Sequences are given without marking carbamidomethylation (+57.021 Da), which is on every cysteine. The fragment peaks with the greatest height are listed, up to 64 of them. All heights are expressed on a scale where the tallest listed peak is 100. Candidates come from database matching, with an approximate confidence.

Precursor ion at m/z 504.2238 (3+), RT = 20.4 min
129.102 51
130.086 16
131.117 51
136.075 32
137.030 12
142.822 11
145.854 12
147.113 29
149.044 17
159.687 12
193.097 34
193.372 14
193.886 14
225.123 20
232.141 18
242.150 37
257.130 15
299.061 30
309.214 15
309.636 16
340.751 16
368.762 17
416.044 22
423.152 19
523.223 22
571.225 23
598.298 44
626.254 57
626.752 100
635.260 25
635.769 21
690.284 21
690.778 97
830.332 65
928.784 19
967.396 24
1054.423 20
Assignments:
147.113 y1
523.223 y4
830.332 y7
967.396 y8
1054.423 y9
571.225 y10^2+
635.260 y11^2+
242.150 b2
129.102 y1-18
130.086 y1-17
626.254 y11-18^2+
626.752 y11-17^2+
690.284 y12-18^2+
690.778 y12-17^2+
225.123 b2-17
136.075 imm Y
First choice: LQQSSHGYSCSEK 99%
Error: -1.5 ppm; Intensity explained: 60%; Bonds covered: 7 of 12; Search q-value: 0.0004; Species: Homo sapiens

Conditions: The sample is from Homo sapiens. Experimental condition: material: retinal pigment epithelium, organelle-enriched fraction; clinical group: no AMD (Minnesota Grading System stage 1). The proteins had been digested by trypsin. For these measurements the instrument was Orbitrap Fusion Lumos.